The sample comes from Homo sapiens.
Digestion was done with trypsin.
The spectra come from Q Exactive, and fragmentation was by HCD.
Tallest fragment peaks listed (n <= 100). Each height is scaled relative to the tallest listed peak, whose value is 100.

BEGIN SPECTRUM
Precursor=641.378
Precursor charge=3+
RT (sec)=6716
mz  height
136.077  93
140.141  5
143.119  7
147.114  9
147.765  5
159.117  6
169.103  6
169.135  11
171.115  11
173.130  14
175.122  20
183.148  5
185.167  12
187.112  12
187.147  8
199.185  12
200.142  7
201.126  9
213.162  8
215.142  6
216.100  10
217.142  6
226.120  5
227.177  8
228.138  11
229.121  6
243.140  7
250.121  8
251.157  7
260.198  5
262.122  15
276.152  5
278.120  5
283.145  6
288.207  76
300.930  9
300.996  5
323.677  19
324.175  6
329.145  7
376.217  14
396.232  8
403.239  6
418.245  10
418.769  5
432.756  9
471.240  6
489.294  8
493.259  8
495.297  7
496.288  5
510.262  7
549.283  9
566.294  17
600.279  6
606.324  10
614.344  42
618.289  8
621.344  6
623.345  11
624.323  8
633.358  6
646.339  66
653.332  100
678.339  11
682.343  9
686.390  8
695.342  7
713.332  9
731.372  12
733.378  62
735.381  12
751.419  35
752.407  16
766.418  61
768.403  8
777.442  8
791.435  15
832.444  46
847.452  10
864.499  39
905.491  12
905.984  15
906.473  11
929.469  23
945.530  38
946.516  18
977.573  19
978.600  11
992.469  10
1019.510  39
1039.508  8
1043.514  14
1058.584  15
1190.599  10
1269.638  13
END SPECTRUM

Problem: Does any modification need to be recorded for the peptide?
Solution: The answer is no.

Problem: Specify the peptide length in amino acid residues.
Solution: Number of residues: 18.

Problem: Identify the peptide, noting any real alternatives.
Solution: LGPQVQQIILVSPMGVSR, very strong

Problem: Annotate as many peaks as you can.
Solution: 143.119 -> a2 | 171.115 -> b2 | 175.122 -> y1 | 283.145 -> internal GPQ | 323.677 -> y6++ | 396.232 -> b4 | 418.245 -> y4 | 495.297 -> b5 | 549.283 -> y5 | 606.324 -> b6-NH3 | 623.345 -> b6 | 646.339 -> y6 | 733.378 -> y7 | 751.419 -> b7 | 832.444 -> y8 | 864.499 -> b8 | 945.530 -> y9 | 977.573 -> b9